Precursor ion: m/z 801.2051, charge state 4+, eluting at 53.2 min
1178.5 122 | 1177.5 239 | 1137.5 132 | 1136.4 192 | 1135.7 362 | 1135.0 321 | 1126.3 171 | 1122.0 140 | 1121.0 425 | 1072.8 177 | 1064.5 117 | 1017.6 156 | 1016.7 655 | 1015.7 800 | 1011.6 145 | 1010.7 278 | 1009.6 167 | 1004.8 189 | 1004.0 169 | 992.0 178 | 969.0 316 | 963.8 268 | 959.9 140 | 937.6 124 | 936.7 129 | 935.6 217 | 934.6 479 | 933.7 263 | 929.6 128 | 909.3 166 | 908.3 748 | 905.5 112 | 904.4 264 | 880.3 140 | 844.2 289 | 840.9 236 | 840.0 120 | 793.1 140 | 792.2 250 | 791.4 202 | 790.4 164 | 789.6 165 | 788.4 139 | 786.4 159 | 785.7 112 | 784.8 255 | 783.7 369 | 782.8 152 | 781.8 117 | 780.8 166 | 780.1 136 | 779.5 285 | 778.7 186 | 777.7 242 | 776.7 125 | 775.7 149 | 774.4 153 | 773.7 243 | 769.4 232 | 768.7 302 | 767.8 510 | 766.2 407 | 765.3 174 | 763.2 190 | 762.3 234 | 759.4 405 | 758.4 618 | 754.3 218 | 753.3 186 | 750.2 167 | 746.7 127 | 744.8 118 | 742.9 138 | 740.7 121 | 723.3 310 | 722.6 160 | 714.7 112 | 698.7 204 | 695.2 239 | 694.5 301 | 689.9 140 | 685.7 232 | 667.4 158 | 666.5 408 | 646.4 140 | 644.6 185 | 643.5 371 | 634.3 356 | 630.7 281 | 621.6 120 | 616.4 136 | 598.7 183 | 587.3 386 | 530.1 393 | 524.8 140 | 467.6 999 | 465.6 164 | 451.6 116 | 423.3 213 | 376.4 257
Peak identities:
376.4 → y1+
467.6 → y4++
530.1 → b5++
694.5 → b8++
723.3 → b9++
758.4 → b10++ or y16+++
840.0 → b11++
844.2 → y10++
908.3 → y12++
929.6 → b4+
933.7 → y4+
969.0 → b13++
1004.0 → b14++
1015.7 → y14++
1072.8 → y15++
1135.0 → b16++
Best hit: [TMT6plex]-K[TMT6plex]QTIENSQGAYQEAFDISK[TMT6plex]K[TMT6plex]
ID confidence: very high
Close rivals: none
Molecular formula: C131[13C]16H237N31[15N]4O43 | Calculated mass: 3200.7853 Da | Error: +1.9 ppm | Explained intensity: 26% | From protein: 14-3-3 protein theta (Ywhaq, P68254) | Protein positions: 139-158 | Taxon: Mus musculus | Neutral mass: 3200.791 Da | Residues the ladder does not order: K1-I4, S7-Q8, Q12-E13, F15-D16, I17-K19

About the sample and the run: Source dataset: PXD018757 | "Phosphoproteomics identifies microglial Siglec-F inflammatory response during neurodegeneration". This sample is of Mus musculus origin. Experimental condition: method: TMT labelled, phosphopeptide enrichment, LC-MS/MS. Digestion enzyme: trypsin. Peptide fragmentation: CID. Fragment masses are of low resolution, good to about 0.5 m/z.